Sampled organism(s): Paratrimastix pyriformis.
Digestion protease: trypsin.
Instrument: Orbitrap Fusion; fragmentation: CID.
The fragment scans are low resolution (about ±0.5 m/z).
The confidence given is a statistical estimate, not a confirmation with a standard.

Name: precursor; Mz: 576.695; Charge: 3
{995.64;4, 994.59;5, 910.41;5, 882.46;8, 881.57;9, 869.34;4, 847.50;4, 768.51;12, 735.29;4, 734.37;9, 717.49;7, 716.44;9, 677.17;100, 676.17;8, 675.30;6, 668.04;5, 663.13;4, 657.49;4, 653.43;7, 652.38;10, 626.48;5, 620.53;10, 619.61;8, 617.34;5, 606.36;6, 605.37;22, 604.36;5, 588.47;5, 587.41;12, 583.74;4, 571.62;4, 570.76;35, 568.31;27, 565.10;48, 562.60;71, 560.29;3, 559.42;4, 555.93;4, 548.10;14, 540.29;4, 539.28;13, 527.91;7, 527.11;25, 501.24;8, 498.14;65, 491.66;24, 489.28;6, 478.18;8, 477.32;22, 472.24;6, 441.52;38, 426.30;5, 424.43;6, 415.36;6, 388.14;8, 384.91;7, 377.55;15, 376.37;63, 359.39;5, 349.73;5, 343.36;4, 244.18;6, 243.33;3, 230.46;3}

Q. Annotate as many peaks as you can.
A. 376.37: y1 +K[TMT6plex], 477.32: y2 +T, 605.37: y3 +Q, 734.37: y4 +E, 847.50: y5 +L, 424.43: y5^2, 343.36: b1 +[TMT6plex]-I, 768.51: b5, 881.57: b6 +I, 441.52: b6^2, 994.59: b7 +L, 498.14: b7^2, 562.60: b8^2 +E, 626.48: b9^2 +Q, 677.17: b10^2 +T, 587.41: y3-H2O, 716.44: y4-H2O, 570.76: prec-H2O^3, 377.55: y1 iso1, 478.18: y2 iso1, 588.47: y3-H2O iso1, 606.36: y3 iso1, 735.29: y4 iso1, 995.64: b7 iso1

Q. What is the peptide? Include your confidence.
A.
#1 [TMT6plex]-IPSIQILEQTK[TMT6plex] [very high]

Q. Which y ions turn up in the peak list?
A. y1, y2, y3, y4 and y5.

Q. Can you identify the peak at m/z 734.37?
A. The peak at m/z 734.37 is assigned to y4, which represents the last 4 residues (EQTK), charge 1+.

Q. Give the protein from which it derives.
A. Small RNA degrading nuclease 5 (PAPYR_9414, A0ABQ8U8G2), residues 5 to 15.